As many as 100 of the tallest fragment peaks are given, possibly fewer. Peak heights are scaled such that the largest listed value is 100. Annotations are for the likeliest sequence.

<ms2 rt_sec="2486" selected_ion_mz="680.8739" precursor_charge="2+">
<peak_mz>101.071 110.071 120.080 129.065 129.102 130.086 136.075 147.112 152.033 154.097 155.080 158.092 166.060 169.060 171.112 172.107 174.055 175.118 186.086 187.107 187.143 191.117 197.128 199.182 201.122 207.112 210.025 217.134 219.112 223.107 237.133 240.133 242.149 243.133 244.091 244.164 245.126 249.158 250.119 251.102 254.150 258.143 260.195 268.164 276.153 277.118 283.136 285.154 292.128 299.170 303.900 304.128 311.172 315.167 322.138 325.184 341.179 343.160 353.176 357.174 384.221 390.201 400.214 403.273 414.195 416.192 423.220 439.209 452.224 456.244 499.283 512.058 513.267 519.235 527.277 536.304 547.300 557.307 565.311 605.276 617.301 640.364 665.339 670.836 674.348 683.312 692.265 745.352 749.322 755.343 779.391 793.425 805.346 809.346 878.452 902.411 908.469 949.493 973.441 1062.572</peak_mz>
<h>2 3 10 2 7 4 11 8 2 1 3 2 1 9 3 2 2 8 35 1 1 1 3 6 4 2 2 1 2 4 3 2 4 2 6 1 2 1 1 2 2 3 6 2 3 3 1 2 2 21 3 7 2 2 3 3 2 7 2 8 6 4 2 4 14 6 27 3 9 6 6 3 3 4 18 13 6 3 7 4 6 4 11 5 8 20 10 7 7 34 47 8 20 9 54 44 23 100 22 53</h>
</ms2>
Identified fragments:
101.07	imm(Q)
120.08	imm(F)
129.10	y1-18
130.09	y1-17
147.11	y1
158.09	a2
169.06	b2-17
171.11	AV internal
186.09	b2
242.15	QI internal
243.13	EI internal
244.09	NE internal
258.14	y2-18
276.15	y2
277.12	FE internal
285.15	AVN internal
299.17	b3
343.16	VNE internal
357.17	NEI internal
390.20	y6(2+)
414.20	AVNE internal
423.22	y3
456.24	VNEI internal
536.30	y4
665.34	y5
779.39	y6
878.45	y7
949.49	y8
1062.57	y9
Plausible peptides:
* GQILAVNEIFEK (confident)
Mods: none
Chemical formula: C62H101N15O19
Monoisotopic mass: 1359.7398 Da
Backbone bonds with an ion: 10 of 11
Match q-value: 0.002
Source protein: 60S ribosomal protein L18a (PPAR00522_LOCUS14045, A0A7S0YJ75)
Protein positions: 61-72
Order taken from the database: G1-Q2

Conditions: Sample: Polytomella sp. SAG 198.80. Sample conditions: strain: SAG 198.80; material: cells; medium: HAP medium with acetate (1 gC/L); time: exponential growth phase. enzyme=trypsin. Measured on Q Exactive HF.